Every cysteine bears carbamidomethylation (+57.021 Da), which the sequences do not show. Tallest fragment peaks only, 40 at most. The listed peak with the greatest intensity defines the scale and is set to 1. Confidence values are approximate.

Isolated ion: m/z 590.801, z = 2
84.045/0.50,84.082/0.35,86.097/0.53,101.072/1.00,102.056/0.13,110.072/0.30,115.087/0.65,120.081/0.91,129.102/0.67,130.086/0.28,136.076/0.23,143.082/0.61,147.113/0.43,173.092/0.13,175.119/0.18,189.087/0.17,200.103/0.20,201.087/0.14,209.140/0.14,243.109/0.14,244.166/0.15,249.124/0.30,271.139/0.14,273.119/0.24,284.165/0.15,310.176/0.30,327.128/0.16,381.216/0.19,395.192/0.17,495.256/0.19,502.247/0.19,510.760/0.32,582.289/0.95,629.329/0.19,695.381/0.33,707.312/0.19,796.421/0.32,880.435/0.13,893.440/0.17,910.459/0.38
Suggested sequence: AAQNTISNAYK, near certain, 99%
PTMs: none | Explained intensity: 68% | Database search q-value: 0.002 | Protein match: Sj ts4 protein (EmuJ_000393000, A0A068XWY5) | Organism: Echinococcus multilocularis | Measured neutral mass: 1179.587 Da | Order not shown by the fragments: T5-I6
Annotation:
- immonium Q-NH3, 84.045
- immonium K-NH3, 84.082
- immonium L/I, 86.097
- immonium Q, 101.072
- a2, 115.087
- y1-H2O, 129.102
- y1-NH3, 130.086
- immonium Y, 136.076
- b2, 143.082
- y1, 147.113
- int. AQ, 200.103
- int. QN, 243.109
- b3, 271.139
- int. SNA, 273.119
- y2, 310.176
- y3, 381.216
- y4, 495.256
- y9-H2O++, 510.760
- y5, 582.289
- y7, 796.421
- y8-NH3, 893.440
- y8, 910.459

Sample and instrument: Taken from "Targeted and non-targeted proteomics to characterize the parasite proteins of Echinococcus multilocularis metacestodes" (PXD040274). The sample was prepared from Echinococcus multilocularis. Conditions of this sample: material: metacestode vesicle tissue; method: nanoLC C18, Q Exactive, data-dependent label-free. Digest: trypsin. MS/MS fragmentation: HCD.